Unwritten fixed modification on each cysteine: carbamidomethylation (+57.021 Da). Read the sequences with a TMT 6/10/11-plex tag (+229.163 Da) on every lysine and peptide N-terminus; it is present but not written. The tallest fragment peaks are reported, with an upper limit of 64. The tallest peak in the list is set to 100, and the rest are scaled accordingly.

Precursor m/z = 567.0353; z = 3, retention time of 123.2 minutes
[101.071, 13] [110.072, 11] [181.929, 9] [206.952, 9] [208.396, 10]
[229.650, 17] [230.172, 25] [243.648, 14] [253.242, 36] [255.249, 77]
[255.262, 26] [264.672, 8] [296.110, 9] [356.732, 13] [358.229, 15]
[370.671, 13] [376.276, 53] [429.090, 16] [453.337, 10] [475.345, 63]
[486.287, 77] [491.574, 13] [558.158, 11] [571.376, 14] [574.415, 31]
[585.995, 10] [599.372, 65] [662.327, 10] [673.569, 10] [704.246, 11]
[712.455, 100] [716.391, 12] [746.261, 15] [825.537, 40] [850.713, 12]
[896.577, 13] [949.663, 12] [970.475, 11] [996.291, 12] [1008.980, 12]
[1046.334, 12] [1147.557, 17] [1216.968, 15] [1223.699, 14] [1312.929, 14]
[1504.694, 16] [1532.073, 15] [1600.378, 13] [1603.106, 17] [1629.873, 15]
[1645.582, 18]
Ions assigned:
376.276	y(1) +K
475.345	y(2) +V
574.415	y(3) +V
358.229	b(1) +Q
486.287	b(2) +Q
599.372	b(3) +I
712.455	b(4) +L
825.537	b(5) +L
896.577	b(6) +A
571.376	a(3)
101.071	imm. Q
230.172	tag ion
Likeliest peptide: QQILLATQVVK (almost certain, 99%)
Modifications: only the fixed ones
Chemical formula: C72[13C]8H141N17[15N]2O20
Calculated monoisotopic mass: 1698.0809 Da
Precursor mass error: +1.8 ppm
Matched intensity: 46%
Cleavages seen: 9 of 10
Protein match: T-complex protein 1 subunit epsilon (A0A3Q2CIH6)
Residues: 515-525
Protein's organism: Cyprinodon variegatus
Observed mass: 1698.084 Da
Residues whose order the peaks leave open: T7-Q8

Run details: Origin (species): Cyprinodon variegatus. Sample details: run type: fraction series; material: liver; sex: male; TMT mix: 5 ethinyl estradiol 100 ng/L pools and 5 solvent control (DMSO) pools; time: 7 days exposure. Digested with trypsin. For these measurements the instrument was LTQ Orbitrap Elite.